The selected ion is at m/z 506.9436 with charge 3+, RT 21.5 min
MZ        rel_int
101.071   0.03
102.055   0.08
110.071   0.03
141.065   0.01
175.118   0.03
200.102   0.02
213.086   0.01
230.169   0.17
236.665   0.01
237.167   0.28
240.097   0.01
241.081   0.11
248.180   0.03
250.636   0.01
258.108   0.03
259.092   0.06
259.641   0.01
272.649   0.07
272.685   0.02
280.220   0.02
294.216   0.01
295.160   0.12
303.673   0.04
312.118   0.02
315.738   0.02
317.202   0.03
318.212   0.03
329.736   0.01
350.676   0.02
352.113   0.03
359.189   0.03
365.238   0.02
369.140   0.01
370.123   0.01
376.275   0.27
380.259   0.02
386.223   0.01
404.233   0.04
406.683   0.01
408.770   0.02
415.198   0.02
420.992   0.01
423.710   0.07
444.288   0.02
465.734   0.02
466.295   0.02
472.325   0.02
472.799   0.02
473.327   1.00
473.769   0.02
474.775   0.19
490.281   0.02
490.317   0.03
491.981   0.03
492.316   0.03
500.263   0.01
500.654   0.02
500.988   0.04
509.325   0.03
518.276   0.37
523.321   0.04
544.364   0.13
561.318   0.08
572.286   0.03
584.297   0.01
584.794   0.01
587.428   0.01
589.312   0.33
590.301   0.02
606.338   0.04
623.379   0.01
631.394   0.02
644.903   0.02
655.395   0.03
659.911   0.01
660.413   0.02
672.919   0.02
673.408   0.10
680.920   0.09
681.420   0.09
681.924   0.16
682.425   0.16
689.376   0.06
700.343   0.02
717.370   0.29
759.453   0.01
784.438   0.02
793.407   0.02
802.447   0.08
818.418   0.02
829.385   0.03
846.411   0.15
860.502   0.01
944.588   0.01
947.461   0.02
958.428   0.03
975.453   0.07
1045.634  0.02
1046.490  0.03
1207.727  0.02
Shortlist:
1) (+229.16)-SSNAQEEAPK(+229.16), very high
PTMs: a TMT 6/10/11-plex tag on the N-terminus and a TMT 6/10/11-plex tag on K10
Elemental formula: C58[13C]8H109N15[15N]2O23
Monoisotopic mass: 1517.8091 Da
Mass error: -0.1 ppm
Matched intensity: 66%
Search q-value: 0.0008
From protein: Enoyl-CoA hydratase 1 (ECH1, A0ABI8AAK7)
Location: 31-40
Taxon: Felis catus
Specificity: one end was not made by the enzyme
Stretches of unproven order: none
Fragment matches: 101.071 = imm. Q; 102.055 = imm. E; 200.102 = internal-AQ; 230.169 = whole tag; 237.167 = y2++; 240.097 = internal-QE-H2O; 241.081 = internal-EE-H2O; 258.108 = internal-QE; 259.092 = internal-EE; 272.685 = y3++; 317.202 = b1; 376.275 = y1; 386.223 = b2-H2O; 404.233 = b2; 473.327 = y2; 490.281 = a3; 500.263 = b3-H2O; 518.276 = b3; 544.364 = y3; 561.318 = a4; 572.286 = b4-NH3; 589.312 = b4; 655.395 = y4-H2O; 673.408 = y4; 689.376 = a5; 700.343 = b5-NH3; 717.370 = b5; 784.438 = y5-H2O; 802.447 = y5; 818.418 = a6; 829.385 = b6-NH3; 846.411 = b6; 947.461 = a7; 958.428 = b7-NH3; 975.453 = b7; 1046.490 = b8

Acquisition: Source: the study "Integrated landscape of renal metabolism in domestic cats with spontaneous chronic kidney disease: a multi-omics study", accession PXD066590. Sample species: Felis catus. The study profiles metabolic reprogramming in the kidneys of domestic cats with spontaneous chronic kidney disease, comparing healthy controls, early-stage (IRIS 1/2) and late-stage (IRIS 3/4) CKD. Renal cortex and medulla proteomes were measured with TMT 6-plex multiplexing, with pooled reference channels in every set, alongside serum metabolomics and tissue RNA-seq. Proteolytic enzyme: trypsin. Recorded on Orbitrap Fusion Lumos.